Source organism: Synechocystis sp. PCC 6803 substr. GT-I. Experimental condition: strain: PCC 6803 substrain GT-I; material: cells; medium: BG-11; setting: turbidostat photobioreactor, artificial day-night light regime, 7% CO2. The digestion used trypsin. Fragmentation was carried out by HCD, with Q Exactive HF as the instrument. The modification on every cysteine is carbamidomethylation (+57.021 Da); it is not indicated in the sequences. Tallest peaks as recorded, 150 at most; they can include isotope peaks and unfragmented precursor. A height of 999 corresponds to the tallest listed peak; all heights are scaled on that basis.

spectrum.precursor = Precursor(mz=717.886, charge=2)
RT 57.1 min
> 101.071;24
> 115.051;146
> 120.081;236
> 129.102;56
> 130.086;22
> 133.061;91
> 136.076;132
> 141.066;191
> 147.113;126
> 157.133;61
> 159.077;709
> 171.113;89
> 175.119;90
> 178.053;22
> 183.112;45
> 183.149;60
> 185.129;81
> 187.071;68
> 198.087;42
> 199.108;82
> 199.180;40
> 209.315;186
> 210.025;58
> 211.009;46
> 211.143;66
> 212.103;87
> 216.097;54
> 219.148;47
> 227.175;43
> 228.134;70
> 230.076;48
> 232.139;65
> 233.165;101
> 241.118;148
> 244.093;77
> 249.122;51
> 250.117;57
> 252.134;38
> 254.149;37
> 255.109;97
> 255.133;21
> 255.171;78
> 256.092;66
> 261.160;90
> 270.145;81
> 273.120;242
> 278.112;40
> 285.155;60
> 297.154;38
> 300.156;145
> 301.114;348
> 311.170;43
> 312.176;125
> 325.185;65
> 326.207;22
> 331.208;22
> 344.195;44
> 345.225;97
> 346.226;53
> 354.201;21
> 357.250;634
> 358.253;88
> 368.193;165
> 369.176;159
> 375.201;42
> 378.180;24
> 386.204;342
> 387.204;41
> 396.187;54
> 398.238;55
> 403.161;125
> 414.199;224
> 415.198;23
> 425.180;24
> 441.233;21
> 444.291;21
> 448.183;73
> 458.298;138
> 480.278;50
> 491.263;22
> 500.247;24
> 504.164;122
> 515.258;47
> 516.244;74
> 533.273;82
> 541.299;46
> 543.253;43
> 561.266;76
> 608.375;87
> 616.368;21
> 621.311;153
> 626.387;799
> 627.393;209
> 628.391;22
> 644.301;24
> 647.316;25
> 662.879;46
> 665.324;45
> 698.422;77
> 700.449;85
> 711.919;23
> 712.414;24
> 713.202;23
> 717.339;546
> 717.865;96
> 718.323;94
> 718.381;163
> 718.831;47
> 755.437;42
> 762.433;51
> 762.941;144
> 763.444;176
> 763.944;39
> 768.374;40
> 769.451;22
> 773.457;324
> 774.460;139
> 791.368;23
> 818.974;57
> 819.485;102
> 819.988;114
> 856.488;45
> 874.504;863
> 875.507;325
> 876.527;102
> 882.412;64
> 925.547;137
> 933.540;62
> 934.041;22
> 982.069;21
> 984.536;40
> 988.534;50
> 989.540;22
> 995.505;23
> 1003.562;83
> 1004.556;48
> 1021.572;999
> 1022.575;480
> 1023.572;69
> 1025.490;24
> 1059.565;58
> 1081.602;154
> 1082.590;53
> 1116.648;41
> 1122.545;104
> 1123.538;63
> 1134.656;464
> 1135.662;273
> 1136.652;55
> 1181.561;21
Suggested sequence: GGN(deam)ALFTFPATPIK [high, 98%]
Calculated monoisotopic mass: 1433.7555 Da | Taxon: Synechocystis sp. | Order not fixed by the main ion series: P9-A10, P12-I13
Explained peaks: 115.05: b2, 120.08: immonium F, 129.10: y1-H2O, 130.09: y1-NH3, 147.11: y1, 157.13: internal AL-CO, 159.08: internal N(deam)A-CO, 171.11: internal TP-CO, 183.15: internal PI-CO, 185.13: internal AL, 187.07: internal N(deam)A, 199.11: internal TP, 211.14: internal PI, 230.08: b3, 233.17: internal LF-CO, 244.09: internal GN(deam)A, 249.12: internal FT, 252.13: internal PAT-H2O, 261.16: internal LF, 270.15: internal PAT, 273.12: a4, 300.16: internal N(deam)AL, 301.11: b4, 357.25: y3, 358.25: y3 isotope, 386.20: a5, 387.20: a5 isotope, 396.19: b5-H2O, 414.20: b5, 415.20: b5 isotope, 458.30: y4, 533.27: a6, 543.25: b6-H2O, 561.27: b6, 608.38: y6-H2O, 626.39: y6, 627.39: y6 isotope, 628.39: y6 2nd isotope, 644.30: b7-H2O, 773.46: y7, 774.46: y7 isotope, 791.37: b8-H2O, 856.49: y8-H2O, 874.50: y8, 875.51: y8 isotope, 1003.56: y9-H2O, 1004.56: y9-H2O isotope, 1021.57: y9, 1022.58: y9 isotope, 1023.57: y9 2nd isotope, 1116.65: y10-H2O, 1134.66: y10, 1135.66: y10 isotope